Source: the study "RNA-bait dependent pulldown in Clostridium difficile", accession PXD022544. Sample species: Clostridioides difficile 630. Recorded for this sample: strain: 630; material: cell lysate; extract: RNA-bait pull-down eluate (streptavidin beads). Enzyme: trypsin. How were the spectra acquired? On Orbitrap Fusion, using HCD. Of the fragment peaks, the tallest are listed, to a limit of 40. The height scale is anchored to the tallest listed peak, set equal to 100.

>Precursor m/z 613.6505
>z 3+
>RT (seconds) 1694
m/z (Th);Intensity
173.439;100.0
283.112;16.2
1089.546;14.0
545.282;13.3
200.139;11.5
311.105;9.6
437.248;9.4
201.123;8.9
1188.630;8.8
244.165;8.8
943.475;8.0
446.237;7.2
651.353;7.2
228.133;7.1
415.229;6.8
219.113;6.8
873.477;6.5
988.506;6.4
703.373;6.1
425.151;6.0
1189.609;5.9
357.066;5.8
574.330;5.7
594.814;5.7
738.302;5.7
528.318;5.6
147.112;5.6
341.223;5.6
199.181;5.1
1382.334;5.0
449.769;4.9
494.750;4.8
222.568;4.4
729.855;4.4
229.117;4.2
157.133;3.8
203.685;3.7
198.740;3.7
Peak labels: y4+ (446.237) | y5+ (574.330) | y6+ (703.373) | y8+ (873.477) | y8++ (437.248) | y9+ (988.506) | y9++ (494.750) | y10+ (1089.546) | y10++ (545.282) | y11+ (1188.630) | y11++ (594.814) | y12++ (651.353) | b2+ (311.105) | b3+ (425.151) | a2+ (283.112)
Peptide: M[+15.9949]YNILVTDGIEKEAAR
Est. probability: 99%
Not ruled out: nothing close
PTMs: oxidation on M1
Formula: C79H131N21O27S
Cleavages seen: 10 of 15
From protein: D-3-phosphoglycerate dehydrogenase (serA, Q18AJ3)
Stretches of unproven order: M1-Y2, G9-I10, E13-R16